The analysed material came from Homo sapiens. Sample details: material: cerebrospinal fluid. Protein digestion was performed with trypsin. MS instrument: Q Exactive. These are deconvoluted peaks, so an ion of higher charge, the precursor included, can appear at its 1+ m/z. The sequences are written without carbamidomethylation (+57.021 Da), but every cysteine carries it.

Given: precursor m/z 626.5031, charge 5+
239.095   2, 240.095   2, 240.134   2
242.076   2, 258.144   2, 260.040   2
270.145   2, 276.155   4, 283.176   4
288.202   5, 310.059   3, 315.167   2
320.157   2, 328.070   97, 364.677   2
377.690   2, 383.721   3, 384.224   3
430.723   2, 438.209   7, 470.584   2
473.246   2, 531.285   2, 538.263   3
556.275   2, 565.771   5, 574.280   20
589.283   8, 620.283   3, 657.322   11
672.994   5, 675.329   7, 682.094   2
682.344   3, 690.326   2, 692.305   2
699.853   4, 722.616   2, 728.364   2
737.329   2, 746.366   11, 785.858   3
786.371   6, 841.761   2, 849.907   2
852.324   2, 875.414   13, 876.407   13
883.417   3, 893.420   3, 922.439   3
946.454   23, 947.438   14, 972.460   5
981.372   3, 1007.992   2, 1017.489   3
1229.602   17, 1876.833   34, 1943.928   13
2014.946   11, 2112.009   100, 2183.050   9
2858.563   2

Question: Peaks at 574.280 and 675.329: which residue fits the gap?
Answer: It works out to 101.049, which fits threonine (T) (residue mass 101.048).

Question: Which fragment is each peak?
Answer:
ion	m/z
y(2) +EK	276.16
y(5) +PSE	589.28
y(6) +T	690.33
y(8) +GE	876.41
y(9) +A	947.44
y(10)++ +K	538.26
y(12) +PG	1229.60
y(14)++ +DE	737.33
y(15)++ +P	785.86
y(16)++ +K	849.91
y(17)++ +S	893.42
y(19) +TG	1943.93
y(19)++	972.46
y(20) +A	2014.95
y(20)++	1007.99
y(21) +P	2112.01
y(22) +A	2183.05
y(22)+++	728.36
b(3) +KGE	315.17
b(6) +GTT	574.28
b(7) +T	675.33
b(8) +A	746.37
b(9) +E	875.41
b(9)++	438.21
b(10) +A	946.45
b(11) +A	1017.49
y(2)-H2O	258.14
b(6)-H2O	556.28
b(7)-H2O	657.32
b(8)-H2O++	364.68
AAP internal	240.13
PAT internal	270.15
PGK internal	283.18

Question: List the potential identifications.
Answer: KGEGTTTAEAAPATGSKPDEPGKAGETPSEEK
Reliability: 0.99
Alternatives: -

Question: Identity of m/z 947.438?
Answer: At m/z 947.438 the ion is y(9), which denotes the last 9 residues (AGETPSEEK), charge 1+.

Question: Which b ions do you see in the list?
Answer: b3, b6, b7, b8, b9, b10 and b11.

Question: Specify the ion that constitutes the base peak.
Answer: At m/z 2112.009: y(21), corresponding to the last 21 residues (PATGSKPDEPGKAGETPSEEK), charge 1+.

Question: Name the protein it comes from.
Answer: Neuromodulin (GAP43, P17677), residues 81 to 112.